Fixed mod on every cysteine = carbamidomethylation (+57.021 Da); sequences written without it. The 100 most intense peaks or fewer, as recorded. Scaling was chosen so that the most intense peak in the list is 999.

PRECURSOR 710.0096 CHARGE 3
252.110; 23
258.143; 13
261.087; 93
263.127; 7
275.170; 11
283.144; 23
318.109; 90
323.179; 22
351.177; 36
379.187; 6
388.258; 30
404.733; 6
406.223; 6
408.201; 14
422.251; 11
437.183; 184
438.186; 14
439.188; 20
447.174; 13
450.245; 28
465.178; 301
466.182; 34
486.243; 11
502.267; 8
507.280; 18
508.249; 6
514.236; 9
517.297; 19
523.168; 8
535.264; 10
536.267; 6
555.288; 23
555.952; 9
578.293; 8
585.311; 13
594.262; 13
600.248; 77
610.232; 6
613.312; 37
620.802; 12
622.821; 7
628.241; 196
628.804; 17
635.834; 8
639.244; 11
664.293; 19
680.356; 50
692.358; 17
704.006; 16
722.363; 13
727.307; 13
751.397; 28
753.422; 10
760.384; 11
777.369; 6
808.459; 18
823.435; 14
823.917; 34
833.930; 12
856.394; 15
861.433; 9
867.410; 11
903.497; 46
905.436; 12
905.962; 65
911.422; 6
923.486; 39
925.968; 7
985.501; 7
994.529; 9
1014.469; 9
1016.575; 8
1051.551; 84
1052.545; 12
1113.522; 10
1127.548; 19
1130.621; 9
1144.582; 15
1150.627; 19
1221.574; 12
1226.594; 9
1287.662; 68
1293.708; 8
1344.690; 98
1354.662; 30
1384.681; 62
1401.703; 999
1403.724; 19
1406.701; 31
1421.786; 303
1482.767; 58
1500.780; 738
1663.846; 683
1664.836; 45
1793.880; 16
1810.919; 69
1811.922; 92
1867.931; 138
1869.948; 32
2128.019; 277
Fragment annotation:
275.170: y2+ +QK
388.258: y3+ +L
517.297: y4+ +E
680.356: y5+ +Y
808.459: y6+ +K
404.733: y6++
923.486: y7+ +D
994.529: y8+ +A
1051.551: y9+ +G
1150.627: y10+ +V
1287.662: y11+ +H
1344.690: y12+ +G
1401.703: y13+ +G
1500.780: y14+ +V
1663.846: y15+ +Y
1810.919: y16+ +F
905.962: y16++
1867.931: y17+ +G
261.087: b2+ +YN(-17.03)
318.109: b3+ +G
465.178: b4+ +F
628.241: b5+ +Y
727.307: b6+ +V
258.143: y2-NH3+
635.834: y11-NH3++
1384.681: y13-NH3+
692.358: y13-H2O++
1482.767: y14-H2O+
823.917: y15-NH3++
1793.880: y16-NH3+
925.968: y17-NH3++
447.174: b4-H2O+
610.232: b5-H2O+
594.262: b12-H2O++
437.183: a4+
600.248: a5+
704.006: precursor-H2O+++
2128.019: precursor+
252.110: int(GGH)
351.177: int(VGGH)
438.186: a4+ isotope
466.182: b4+ isotope
1052.545: y9+ isotope
1664.836: y15+ isotope
1811.922: y16+ isotope
Rank 1: YN(-17.03)GFYVGGHVGADKYELQK
Estimated confidence: likely
Observed mass: 2127.007 Da

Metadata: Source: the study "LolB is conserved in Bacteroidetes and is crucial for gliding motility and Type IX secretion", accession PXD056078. Origin (species): Flavobacterium johnsoniae. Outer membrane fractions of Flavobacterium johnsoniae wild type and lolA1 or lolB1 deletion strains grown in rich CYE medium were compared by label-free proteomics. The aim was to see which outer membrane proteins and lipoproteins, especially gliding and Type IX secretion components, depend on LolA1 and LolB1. Peptides were generated by digestion with trypsin. Data acquired on timsTOF Pro.